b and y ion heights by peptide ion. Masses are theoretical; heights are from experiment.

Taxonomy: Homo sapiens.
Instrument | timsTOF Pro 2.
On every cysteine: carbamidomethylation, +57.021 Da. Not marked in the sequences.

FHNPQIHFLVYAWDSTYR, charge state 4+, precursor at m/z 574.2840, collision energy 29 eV
285.135:360 "b2"
321.148:770 "y5^2+"
399.178:725 "b3"
437.720:393 "b7^2+"
439.230:444 "y3"
511.254:978 "b8^2+"
526.262:540 "y4"
567.796:573 "b9^2+"
617.330:500 "b10^2+"
624.289:455 "b5"
641.289:1000 "y5"
698.862:551 "b11^2+"
734.380:371 "b12^2+"
827.368:388 "y6"
898.405:118 "y7"
1021.500:405 "b8"

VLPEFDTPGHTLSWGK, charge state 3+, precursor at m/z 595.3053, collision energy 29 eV
213.160:95 "b2"
390.214:137 "y3"
414.722:335 "y7^2+"
439.255:200 "b4"
477.246:91 "y4"
491.759:259 "y9^2+"
542.283:185 "y10^2+"
590.330:189 "y5"
599.796:181 "y11^2+"
673.330:619 "y12^2+"
691.377:122 "y6"
737.852:389 "y13^2+"
786.378:1000 "y14^2+"
828.436:107 "y7"
842.920:156 "y15^2+"
885.458:179 "y8"
982.510:238 "y9"
1083.558:183 "y10"
1198.585:143 "y11"
1345.654:103 "y12"

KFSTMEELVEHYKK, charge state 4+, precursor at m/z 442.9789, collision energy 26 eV
438.271:251 "y3"
458.766:629 "y7^2+"
464.250:1000 "b4"
523.287:755 "y8^2+"
575.330:251 "y4"
587.809:428 "y9^2+"
595.291:327 "b5"
653.329:516 "y10^2+"
666.319:528 "b11^2+"
704.373:264 "y5"
724.333:710 "b6"
803.441:365 "y6"
916.525:346 "y7"
1045.568:472 "y8"

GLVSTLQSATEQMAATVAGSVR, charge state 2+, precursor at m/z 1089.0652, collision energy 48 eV
274.187:701 "y2"
361.219:646 "y3"
418.241:874 "y4"
489.278:575 "y5"
571.345:378 "b6"
588.346:756 "y6"
689.394:504 "y7"
699.404:543 "b7"
760.431:536 "y8"
786.436:1000 "b8"
831.468:165 "y9"
958.520:496 "b10"
1090.567:331 "y11"
1219.610:527 "y12"
1320.658:425 "y13"

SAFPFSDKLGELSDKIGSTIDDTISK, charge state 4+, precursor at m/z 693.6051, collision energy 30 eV
306.145:1000 "b3"
403.198:687 "b4"
448.277:649 "y4"
497.256:786 "b9^2+"
590.288:740 "b11^2+"
678.330:69 "y6"
752.325:298 "b7"
791.415:420 "y7"
796.923:397 "y15^2+"
889.955:679 "y17^2+"
979.494:595 "y9"
993.504:69 "b9"
1036.516:206 "y10"
1050.526:328 "b10"
1149.600:344 "y11"

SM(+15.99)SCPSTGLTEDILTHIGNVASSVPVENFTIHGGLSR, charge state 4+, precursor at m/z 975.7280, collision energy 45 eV
370.214:669 "y7^2+"
482.137:919 "b4"
489.278:742 "y5"
494.272:669 "y9^2+"
551.294:791 "y10^2+"
626.337:557 "y6"
666.222:444 "b6"
713.875:758 "y13^2+"
739.421:677 "y7"
767.270:597 "b7"
840.469:548 "y8"
885.960:613 "y17^2+"
930.429:1000 "b17^2+"
992.516:468 "y19^2+"
1021.027:823 "y20^2+"
1038.423:484 "b10"
1077.569:524 "y21^2+"
1188.046:500 "b23^2+"
1230.623:242 "y11"
1253.164:460 "y24^2+"
1282.493:258 "b12"
1426.744:282 "y13"
1482.265:419 "y28^2+"

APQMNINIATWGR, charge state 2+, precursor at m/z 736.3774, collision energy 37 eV
297.156:384 "b3"
418.220:471 "y3"
428.196:717 "b4"
519.267:580 "y4"
542.239:420 "b5"
590.305:181 "y5"
655.323:1000 "b6"
703.389:594 "y6"
769.366:819 "b7"
817.432:507 "y7"
882.450:326 "b8"
930.516:413 "y8"
1044.558:413 "y9"
1054.535:130 "b10"
1175.599:348 "y10"
1303.658:362 "y11"

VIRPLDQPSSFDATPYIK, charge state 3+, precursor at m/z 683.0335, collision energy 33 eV
369.261:180 "b3"
411.745:552 "b7^2+"
460.272:291 "b8^2+"
466.314:132 "b4"
503.788:173 "b9^2+"
520.313:580 "y4"
547.304:186 "b10^2+"
579.398:516 "b5"
613.309:307 "y11^2+"
620.838:173 "b11^2+"
621.361:180 "y5"
677.338:141 "y12^2+"
678.351:45 "b12^2+"
692.398:591 "y6"
694.425:232 "b6"
713.870:236 "b13^2+"
791.393:205 "y14^2+"
807.425:791 "y7"
822.483:1000 "b7"
839.920:161 "y15^2+"
954.493:284 "y8"
1006.568:130 "b9"
1041.525:452 "y9"
1093.600:150 "b10"
1128.557:166 "y10"
1225.610:134 "y11"
1353.668:125 "y12"
1426.733:48 "b13"